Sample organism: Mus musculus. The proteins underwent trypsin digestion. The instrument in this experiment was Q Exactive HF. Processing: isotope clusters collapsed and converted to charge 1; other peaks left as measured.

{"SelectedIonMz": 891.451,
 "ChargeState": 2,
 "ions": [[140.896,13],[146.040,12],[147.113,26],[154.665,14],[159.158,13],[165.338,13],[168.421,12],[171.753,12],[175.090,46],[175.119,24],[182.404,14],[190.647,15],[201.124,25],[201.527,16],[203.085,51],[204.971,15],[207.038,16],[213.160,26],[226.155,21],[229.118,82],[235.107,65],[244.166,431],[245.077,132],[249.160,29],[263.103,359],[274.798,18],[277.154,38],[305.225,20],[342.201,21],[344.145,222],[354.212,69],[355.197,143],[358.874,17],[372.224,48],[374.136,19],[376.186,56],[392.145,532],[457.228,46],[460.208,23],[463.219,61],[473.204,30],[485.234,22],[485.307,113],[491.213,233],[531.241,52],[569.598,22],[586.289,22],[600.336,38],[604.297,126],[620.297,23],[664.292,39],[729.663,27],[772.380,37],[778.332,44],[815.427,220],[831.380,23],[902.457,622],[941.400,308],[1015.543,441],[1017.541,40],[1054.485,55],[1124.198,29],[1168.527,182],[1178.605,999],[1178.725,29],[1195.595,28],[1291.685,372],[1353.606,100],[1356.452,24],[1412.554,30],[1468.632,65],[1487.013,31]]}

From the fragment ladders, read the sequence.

The precursor ion at m/z 891.451 carries charge 2+, so its neutral mass is 1780.887 Da.

y series (read from the C-terminus; start 19.018, water plus a proton):
y1 147.113: +128.095 = K
y2 244.166: +97.053 = P
y3 372.224: +128.058 = Q
y4 485.307: +113.083 = L/I
y5 600.336: +115.029 = D
y7 815.427: +215.091 = possibly N + T, or Q + S (order not shown)
y8 902.457: +87.030 = S
y9 1015.543: +113.086 = L/I
y10 1178.605: +163.062 = Y
y11 1291.685: +113.080 = L/I
MH+ minus the last y ion: 490.21 = unidentified residues

b ladder, starting at 1.007 for a proton, read from the N-terminus:
b2 263.103: +262.096 = possibly D + F, or M + M (order not shown)
b3 392.145: +129.042 = E
b4 491.213: +99.068 = V
b5 604.297: +113.084 = L/I

That gives (262.096 Da)EVLYLS(215.091 Da)DLQPK; these steps do not settle the rest. Leu and Ile weigh the same, so both are written L.

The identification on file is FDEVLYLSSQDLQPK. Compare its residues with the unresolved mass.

262.096: FD, 262.095 by calculation
215.091: SQ, 215.091 by calculation
The whole peptide comes to 1780.888 Da, against 1780.887 measured.

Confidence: almost certain, 99%
Peak assignments: 147.113 y1 | 201.124 internal-LS | 213.160 internal-VL | 226.155 y2-H2O | 229.118 internal-EV | 235.107 a2 | 244.166 y2 | 245.077 internal-DE | 249.160 internal-LY-CO | 263.103 b2 | 277.154 internal-LY | 342.201 internal-EVL | 344.145 internal-DEV | 354.212 y3-H2O | 355.197 y3-NH3 | 372.224 y3 | 374.136 b3-H2O | 392.145 b3 | 457.228 internal-DEVL | 463.219 a4 | 473.204 b4-H2O | 485.234 internal-QDLQ | 485.307 y4 | 491.213 b4 | 586.289 b5-H2O | 600.336 y5 | 604.297 b5 | 815.427 y7 | 902.457 y8 | 1015.543 y9 | 1178.605 y10 | 1291.685 y11